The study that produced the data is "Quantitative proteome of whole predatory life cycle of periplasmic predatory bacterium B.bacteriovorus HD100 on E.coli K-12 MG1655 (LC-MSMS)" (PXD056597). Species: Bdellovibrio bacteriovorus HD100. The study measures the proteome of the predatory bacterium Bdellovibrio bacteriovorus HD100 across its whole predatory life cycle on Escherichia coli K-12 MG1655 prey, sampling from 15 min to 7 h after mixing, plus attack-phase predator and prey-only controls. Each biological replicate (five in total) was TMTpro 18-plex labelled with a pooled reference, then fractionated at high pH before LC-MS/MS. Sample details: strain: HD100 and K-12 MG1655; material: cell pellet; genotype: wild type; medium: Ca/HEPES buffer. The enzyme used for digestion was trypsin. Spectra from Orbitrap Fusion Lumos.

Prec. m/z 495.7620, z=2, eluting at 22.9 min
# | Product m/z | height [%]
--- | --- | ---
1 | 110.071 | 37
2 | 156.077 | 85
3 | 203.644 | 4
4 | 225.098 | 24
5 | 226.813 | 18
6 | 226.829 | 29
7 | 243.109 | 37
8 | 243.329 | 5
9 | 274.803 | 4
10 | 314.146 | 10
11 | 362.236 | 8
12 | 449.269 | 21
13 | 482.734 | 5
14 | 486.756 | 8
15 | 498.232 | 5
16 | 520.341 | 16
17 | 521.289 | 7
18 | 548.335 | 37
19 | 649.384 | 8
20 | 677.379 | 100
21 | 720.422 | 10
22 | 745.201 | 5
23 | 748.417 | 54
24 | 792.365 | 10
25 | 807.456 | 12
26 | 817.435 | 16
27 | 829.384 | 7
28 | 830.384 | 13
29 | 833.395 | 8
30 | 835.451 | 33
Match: [TMTpro]-GSVEASH (confident)
Modified residues: a TMTpro tag on the N-terminus; Calculated mass: 989.5103 Da; Mass error: -0.8 ppm; Share of listed intensity explained: 81%; Protein's organism: Bdellovibrio bacteriovorus; Precursor neutral mass: 989.509 Da
Peak identities:
ion	m/z
imm H	110.071
y1	156.077
y2-H2O	225.098
y2	243.109
y3	314.146
b1	362.236
b2	449.269
precursor-H2O(2+)	486.756
a3	520.341
b3	548.335
a4	649.384
b4	677.379
a5	720.422
b5	748.417
a6	807.456
b6-H2O	817.435
b6	835.451